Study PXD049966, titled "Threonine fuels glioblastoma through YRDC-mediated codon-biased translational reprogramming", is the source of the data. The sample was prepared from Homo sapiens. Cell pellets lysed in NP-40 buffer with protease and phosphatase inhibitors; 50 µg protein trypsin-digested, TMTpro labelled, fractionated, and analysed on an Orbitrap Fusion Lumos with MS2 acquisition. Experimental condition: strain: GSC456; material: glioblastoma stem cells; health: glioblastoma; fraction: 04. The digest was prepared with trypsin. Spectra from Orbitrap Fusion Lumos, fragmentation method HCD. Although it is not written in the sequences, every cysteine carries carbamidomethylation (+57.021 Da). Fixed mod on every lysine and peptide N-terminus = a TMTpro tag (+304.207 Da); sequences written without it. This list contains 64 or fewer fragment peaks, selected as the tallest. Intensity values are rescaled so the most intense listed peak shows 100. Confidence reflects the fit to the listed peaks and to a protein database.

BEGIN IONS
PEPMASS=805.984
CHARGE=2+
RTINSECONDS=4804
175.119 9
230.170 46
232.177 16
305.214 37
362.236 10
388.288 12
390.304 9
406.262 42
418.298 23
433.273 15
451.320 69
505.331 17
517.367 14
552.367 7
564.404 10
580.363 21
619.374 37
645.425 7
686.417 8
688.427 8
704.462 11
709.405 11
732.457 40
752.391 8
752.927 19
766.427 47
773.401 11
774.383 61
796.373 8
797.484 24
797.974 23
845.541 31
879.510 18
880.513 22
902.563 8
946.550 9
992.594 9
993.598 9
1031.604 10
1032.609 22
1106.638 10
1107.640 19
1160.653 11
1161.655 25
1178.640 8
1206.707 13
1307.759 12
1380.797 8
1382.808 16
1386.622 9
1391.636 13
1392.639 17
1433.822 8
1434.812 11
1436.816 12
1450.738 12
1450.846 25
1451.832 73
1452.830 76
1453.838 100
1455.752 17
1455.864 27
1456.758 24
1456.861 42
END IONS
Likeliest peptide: TVNLLGEEK (0.99)
PTMs: only the fixed ones
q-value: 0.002
Cleavage: one end was not made by the enzyme
Stretches of unproven order: none
Peaks accounted for: 451.320 -> y1+; 766.427 -> y4+; 406.262 -> b1+; 732.457 -> b4+; 619.374 -> b3+; 305.214 -> intact tag; 845.541 -> b5+; 580.363 -> y2+; 879.510 -> y5+; 505.331 -> b2+; 704.462 -> a4+; 1160.653 -> b8+; 709.405 -> y3+; 1106.638 -> y7+; 1031.604 -> b7+; 993.598 -> y6+ M+1; 992.594 -> y6+; 902.563 -> b6+